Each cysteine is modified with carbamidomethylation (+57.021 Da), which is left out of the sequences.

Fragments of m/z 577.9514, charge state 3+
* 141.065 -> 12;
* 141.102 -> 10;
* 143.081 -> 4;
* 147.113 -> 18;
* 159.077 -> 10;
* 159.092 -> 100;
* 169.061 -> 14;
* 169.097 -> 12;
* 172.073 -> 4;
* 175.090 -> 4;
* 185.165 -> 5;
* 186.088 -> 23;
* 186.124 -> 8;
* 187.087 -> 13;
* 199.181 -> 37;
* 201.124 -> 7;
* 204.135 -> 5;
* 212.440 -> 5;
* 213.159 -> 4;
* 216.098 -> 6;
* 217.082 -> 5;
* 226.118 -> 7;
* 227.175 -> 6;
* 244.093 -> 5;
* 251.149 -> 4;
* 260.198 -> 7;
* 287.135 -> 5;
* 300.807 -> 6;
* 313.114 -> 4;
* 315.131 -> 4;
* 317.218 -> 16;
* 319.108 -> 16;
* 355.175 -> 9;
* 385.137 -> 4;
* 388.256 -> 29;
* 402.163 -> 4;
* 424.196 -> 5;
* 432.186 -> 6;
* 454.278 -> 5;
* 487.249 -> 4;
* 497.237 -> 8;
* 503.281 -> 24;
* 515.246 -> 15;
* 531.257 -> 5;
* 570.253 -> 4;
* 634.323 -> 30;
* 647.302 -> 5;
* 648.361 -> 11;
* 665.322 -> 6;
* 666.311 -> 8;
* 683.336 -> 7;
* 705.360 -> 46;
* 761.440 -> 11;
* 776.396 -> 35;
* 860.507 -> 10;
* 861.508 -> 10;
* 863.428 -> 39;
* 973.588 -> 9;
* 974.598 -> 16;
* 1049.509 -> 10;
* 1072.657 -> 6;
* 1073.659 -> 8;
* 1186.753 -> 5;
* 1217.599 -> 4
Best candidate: ANTDLPAWSAAMDAGLK, 99%
Modifications: none
Monoisotopic mass: 1730.8298 Da
Error: +1.5 ppm
Share of listed intensity explained: 67%
Cleavages seen: 14 of 16
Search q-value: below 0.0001
Protein's organism: Rattus norvegicus
Neutral mass: 1730.832 Da
Residues whose order the peaks leave open: A1-N2, P6-A7
What each peak is:
* 141.065 -> 12 internal SA-H2O;
* 141.102 -> 10 internal PA-CO;
* 143.081 -> 4 internal AA;
* 147.113 -> 18 y1;
* 159.077 -> 10 internal SA;
* 159.092 -> 100 immonium W;
* 169.061 -> 14 b2-NH3;
* 169.097 -> 12 internal PA;
* 172.073 -> 4 n/a;
* 175.090 -> 4 n/a;
* 185.165 -> 5 n/a;
* 186.088 -> 23 b2;
* 186.124 -> 8 n/a;
* 187.087 -> 13 n/a;
* 199.181 -> 37 n/a;
* 201.124 -> 7 n/a;
* 204.135 -> 5 n/a;
* 212.440 -> 5 n/a;
* 213.159 -> 4 n/a;
* 216.098 -> 6 internal NT;
* 217.082 -> 5 internal TD;
* 226.118 -> 7 n/a;
* 227.175 -> 6 n/a;
* 244.093 -> 5 internal DAG;
* 251.149 -> 4 n/a;
* 260.198 -> 7 y2;
* 287.135 -> 5 b3;
* 300.807 -> 6 n/a;
* 313.114 -> 4 n/a;
* 315.131 -> 4 n/a;
* 317.218 -> 16 y3;
* 319.108 -> 16 n/a;
* 355.175 -> 9 internal PAW;
* 385.137 -> 4 b4-NH3;
* 388.256 -> 29 y4;
* 402.163 -> 4 b4;
* 424.196 -> 5 n/a;
* 432.186 -> 6 n/a;
* 454.278 -> 5 n/a;
* 487.249 -> 4 a5;
* 497.237 -> 8 b5-H2O;
* 503.281 -> 24 y5;
* 515.246 -> 15 b5;
* 531.257 -> 5 n/a;
* 570.253 -> 4 n/a;
* 634.323 -> 30 y6;
* 647.302 -> 5 n/a;
* 648.361 -> 11 n/a;
* 665.322 -> 6 b7-H2O;
* 666.311 -> 8 b7-NH3;
* 683.336 -> 7 b7;
* 705.360 -> 46 y7;
* 761.440 -> 11 n/a;
* 776.396 -> 35 y8;
* 860.507 -> 10 n/a;
* 861.508 -> 10 n/a;
* 863.428 -> 39 y9;
* 973.588 -> 9 n/a;
* 974.598 -> 16 n/a;
* 1049.509 -> 10 y10;
* 1072.657 -> 6 n/a;
* 1073.659 -> 8 n/a;
* 1186.753 -> 5 n/a;
* 1217.599 -> 4 y12
Likely also present: LLGNM[+15.9949]IVIVLGHHLGK, charge 3, m/z 577.34; its peaks: y2 204.135, b2 227.175, y4 454.278, y6 648.361, y7 761.440, y8 860.507, y9 973.588, y10 1072.657

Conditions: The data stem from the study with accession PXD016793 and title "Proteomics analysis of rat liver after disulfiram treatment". Sample species: Rattus norvegicus. Sample details: strain: Sprague-Dawley; material: liver; treatment: disulfiram; dose: 100 mg/kg body weight; medium: standard diet; time: 12 weeks. The digesting enzyme was trypsin. MS2 spectra: HCD, acquired on Q Exactive.